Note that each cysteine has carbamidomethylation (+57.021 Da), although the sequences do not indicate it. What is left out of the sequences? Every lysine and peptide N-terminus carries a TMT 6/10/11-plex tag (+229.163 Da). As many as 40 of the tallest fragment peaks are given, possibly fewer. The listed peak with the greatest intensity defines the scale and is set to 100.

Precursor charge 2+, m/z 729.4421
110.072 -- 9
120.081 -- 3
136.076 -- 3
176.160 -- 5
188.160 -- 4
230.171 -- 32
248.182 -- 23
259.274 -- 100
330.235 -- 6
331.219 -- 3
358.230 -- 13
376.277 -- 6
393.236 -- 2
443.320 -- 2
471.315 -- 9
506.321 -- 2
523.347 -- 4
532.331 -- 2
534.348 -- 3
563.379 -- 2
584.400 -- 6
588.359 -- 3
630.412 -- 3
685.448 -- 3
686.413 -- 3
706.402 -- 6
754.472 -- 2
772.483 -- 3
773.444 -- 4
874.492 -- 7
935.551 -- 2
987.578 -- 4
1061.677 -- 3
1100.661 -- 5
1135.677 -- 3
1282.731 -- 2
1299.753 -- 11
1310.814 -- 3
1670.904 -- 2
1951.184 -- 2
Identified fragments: 230.171 is whole tag, 358.230 is b1, 471.315 is b2, 874.492 is y5, 584.400 is b3, 330.235 is a1, 1100.661 is y7, 773.444 is y4, 987.578 is y6, 523.347 is y2, 136.076 is immonium Y, 685.448 is b4, 686.413 is y3, 120.081 is immonium F, 772.483 is b5, 506.321 is y2-NH3, 443.320 is a2, 935.551 is b6, 754.472 is b5-H2O
Shortlist:
  QLLTSYKF (prob. 0.99)
PTMs: only the fixed ones
Calculated monoisotopic mass: 1456.8695 Da
Precursor error: +0.1 ppm
Share of listed intensity explained: 37%
Source protein: Uncharacterized protein YxbC (yxbC, P46327)
Location: 323-330
Species: Bacillus subtilis
Neutral mass: 1456.870 Da

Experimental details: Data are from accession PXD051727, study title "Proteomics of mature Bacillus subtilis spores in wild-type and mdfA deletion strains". The sample was taken from Bacillus subtilis PY79. Experimental condition: strain: PY79; material: mature spores; extract: high pH reversed-phase peptide fraction; fraction: 7. Proteins were proteolysed with trypsin. Mass spectrometer used: Orbitrap Fusion.